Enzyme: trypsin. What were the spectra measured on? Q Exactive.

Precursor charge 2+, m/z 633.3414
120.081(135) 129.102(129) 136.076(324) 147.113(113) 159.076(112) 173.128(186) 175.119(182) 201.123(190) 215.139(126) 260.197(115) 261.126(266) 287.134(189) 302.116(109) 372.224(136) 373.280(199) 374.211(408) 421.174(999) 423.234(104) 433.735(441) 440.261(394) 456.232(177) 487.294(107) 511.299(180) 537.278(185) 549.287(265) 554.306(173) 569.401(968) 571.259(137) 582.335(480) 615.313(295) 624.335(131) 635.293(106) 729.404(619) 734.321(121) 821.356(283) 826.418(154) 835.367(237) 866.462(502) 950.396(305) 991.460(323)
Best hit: SAAGIHFAAPPAR
P(correct): 99%
PTMs: none
Molecular formula: C57H88N18O15
Monoisotopic mass: 1264.6677 Da
Precursor error: +0.5 ppm
Explained intensity: 38%
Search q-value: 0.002
Neutral mass: 1264.668 Da
Annotated peaks:
| m/z | ion |
|---|---|
| 175.119 | y1 |
| 440.261 | y4 |
| 511.299 | y5 |
| 582.335 | y6 |
| 729.404 | y7 |
| 866.462 | y8 |
| 433.735 | y8++ |
| 554.306 | y11++ |
| 159.076 | b2 |
| 287.134 | b4 |
| 537.278 | b6 |
| 826.418 | b9 |
| 423.234 | y4-NH3 |
| 624.335 | parent-H2O++ |
| 120.081 | F immonium |